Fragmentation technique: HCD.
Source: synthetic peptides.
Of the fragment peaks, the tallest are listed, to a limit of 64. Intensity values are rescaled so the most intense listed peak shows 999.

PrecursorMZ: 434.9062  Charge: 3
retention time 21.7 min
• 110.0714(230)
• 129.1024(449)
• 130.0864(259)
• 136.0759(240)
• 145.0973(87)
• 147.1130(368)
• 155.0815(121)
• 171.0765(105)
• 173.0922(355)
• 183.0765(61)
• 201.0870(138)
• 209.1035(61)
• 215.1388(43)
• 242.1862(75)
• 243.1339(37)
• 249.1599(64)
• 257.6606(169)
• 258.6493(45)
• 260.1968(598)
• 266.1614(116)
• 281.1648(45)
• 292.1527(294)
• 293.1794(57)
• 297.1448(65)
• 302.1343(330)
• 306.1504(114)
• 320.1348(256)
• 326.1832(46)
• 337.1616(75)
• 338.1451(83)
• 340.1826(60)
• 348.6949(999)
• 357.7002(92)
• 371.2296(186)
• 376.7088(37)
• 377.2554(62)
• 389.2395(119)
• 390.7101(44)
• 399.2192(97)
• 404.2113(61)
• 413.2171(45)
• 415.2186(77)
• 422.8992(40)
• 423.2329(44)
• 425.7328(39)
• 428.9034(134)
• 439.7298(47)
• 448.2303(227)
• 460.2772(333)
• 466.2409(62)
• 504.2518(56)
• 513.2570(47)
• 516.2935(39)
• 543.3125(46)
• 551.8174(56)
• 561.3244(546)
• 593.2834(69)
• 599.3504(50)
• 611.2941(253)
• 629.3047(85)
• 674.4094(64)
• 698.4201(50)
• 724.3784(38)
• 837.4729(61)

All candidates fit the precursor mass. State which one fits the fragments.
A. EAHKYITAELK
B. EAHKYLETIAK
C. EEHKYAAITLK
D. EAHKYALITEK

A fits best.

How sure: confident
Peak labels: [(147.1130, "y1"), (260.1968, "y2"), (389.2395, "y3"), (460.2772, "y4"), (561.3244, "y5"), (281.1648, "y5(2+)"), (674.4094, "y6"), (837.4729, "y7"), (551.8174, "y9(2+)"), (201.0870, "b2"), (338.1451, "b3"), (466.2409, "b4"), (629.3047, "b5"), (129.1024, "y1-18"), (130.0864, "y1-17"), (242.1862, "y2-18"), (371.2296, "y3-18"), (543.3125, "y5-18"), (183.0765, "b2-18"), (320.1348, "b3-18"), (448.2303, "b4-18"), (611.2941, "b5-18"), (306.1504, "b5-18(2+)"), (724.3784, "b6-18"), (413.2171, "b7-18(2+)"), (513.2570, "b9-18(2+)"), (173.0922, "a2"), (428.9034, "prec-18(3+)"), (209.1035, "internal AH"), (215.1388, "internal IT"), (243.1339, "internal EL"), (266.1614, "internal HK"), (302.1343, "internal TAE"), (415.2186, "internal ITAE"), (110.0714, "imm H"), (136.0759, "imm Y")]